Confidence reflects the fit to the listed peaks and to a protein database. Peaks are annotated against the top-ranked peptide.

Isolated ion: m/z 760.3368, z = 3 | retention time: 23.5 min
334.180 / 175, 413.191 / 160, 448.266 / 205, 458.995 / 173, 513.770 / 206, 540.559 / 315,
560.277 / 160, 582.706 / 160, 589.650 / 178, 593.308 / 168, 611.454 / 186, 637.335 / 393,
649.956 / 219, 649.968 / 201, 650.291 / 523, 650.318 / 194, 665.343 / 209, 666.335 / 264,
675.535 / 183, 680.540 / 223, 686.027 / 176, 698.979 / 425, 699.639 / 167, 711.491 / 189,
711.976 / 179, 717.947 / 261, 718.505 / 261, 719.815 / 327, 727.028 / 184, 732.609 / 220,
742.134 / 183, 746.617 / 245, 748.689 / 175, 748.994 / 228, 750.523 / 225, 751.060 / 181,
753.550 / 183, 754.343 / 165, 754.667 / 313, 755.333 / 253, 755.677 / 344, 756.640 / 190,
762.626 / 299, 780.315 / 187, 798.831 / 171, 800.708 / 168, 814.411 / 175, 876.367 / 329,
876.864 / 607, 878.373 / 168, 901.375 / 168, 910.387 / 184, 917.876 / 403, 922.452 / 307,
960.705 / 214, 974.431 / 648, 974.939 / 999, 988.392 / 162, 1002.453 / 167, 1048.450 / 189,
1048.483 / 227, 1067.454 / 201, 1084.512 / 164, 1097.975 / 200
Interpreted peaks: 665.34 = b6 | 698.98 = y18^3+ | 754.34 = parent-18^3+ | 754.67 = parent-17^3+ | 798.83 = y14-18^2+ | 876.37 = y15^2+ | 876.86 = y15^2+ isotope | 974.43 = y17^2+ | 974.94 = y17^2+ isotope | 1002.45 = b18^2+
Best match: SPFPVHPGTPEC(+57.02)C(+57.02)THEGLEK - possible, 40%; else other - possible, 60%
Neutral mass: 2277.989 Da

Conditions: Cleaved with trypsin. What were the spectra measured on? timsTOF Pro.